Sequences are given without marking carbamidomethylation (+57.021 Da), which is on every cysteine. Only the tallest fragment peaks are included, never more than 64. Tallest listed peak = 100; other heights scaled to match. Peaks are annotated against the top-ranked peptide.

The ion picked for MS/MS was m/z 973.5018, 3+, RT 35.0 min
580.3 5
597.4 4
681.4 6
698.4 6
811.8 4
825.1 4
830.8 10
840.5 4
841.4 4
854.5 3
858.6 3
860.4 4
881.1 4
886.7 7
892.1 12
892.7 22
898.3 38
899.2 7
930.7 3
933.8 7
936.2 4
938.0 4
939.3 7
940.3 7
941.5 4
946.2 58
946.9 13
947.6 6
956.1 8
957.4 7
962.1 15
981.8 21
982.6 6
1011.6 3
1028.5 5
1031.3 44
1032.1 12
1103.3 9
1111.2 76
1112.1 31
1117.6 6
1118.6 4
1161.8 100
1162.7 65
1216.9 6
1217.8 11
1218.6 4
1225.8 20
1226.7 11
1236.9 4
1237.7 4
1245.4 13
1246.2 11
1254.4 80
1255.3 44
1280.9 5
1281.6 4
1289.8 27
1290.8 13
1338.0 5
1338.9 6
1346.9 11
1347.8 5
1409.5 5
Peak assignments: 1117.6 is y10; 946.2 is y17(2+); 981.8 is y18(2+) +A; 1031.3 is y19(2+) +V; 1111.2 is y20(2+) +C; 1161.8 is y21(2+) +T; 1225.8 is y22(2+) +Q; 1254.4 is y23(2+) +G; 1289.8 is y24(2+) +A; 1346.9 is y25(2+) +N; 898.3 is y25(3+); 597.4 is b6; 698.4 is b7 +T; 858.6 is b8 +C; 957.4 is b9 +V; 1245.4 is y23-18(2+); 580.3 is b6-17; 681.4 is b7-17; 1011.6 is b10-17; 1118.6 is y10 M+1
Candidate sequences:
#1 LLNAGQTCVAPDYVLADATVRDELVSK - 0.90
PTMs: only the fixed ones | Calculated monoisotopic mass: 2917.4855 Da | Bonds covered: 10 of 26 | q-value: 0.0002 | Measured neutral mass: 2917.484 Da | Stretches of unproven order: P11-D17, A18-K27

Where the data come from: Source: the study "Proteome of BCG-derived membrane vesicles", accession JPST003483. Material from Mycobacterium tuberculosis variant bovis BCG was analysed. The proteomes of membrane vesicles (extracellular vesicles) from Mycobacterium bovis BCG were compared between two culture conditions: static culture in Sauton's medium, used for vaccine production, and planktonic culture in Mueller-Hinton II broth. Two samples came from each condition. The peptides result from digestion with trypsin. For these measurements the instrument was LTQ Orbitrap Velos Pro. Expect fragment mass errors of up to 0.5 m/z.